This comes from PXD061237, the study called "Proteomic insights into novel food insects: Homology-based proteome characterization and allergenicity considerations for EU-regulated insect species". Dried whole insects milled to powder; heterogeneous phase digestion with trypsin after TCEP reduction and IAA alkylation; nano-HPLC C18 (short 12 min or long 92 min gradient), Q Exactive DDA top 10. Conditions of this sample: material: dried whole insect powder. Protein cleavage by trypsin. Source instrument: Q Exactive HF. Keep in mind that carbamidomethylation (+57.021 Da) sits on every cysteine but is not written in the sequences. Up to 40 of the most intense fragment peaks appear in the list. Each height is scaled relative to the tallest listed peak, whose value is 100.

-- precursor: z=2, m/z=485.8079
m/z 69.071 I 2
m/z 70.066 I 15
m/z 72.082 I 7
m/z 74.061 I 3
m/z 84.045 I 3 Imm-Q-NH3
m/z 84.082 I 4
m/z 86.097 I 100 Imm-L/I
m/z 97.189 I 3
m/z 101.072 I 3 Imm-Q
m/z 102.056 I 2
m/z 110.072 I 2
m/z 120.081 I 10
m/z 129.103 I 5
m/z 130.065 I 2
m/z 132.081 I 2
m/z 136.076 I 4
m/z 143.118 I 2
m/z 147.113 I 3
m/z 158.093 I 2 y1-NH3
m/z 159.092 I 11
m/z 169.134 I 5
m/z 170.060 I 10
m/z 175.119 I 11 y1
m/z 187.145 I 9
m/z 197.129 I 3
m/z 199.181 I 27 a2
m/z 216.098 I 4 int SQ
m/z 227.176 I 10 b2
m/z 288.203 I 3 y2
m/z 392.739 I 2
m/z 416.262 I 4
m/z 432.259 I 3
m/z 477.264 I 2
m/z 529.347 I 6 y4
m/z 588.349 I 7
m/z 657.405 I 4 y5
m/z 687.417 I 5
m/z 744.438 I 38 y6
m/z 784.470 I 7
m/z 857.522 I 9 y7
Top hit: ILSQQLLR [tentative] / ILSQQIIR [tentative]
These differ only by I and L, which have the same mass.
Neutral mass: 969.601 Da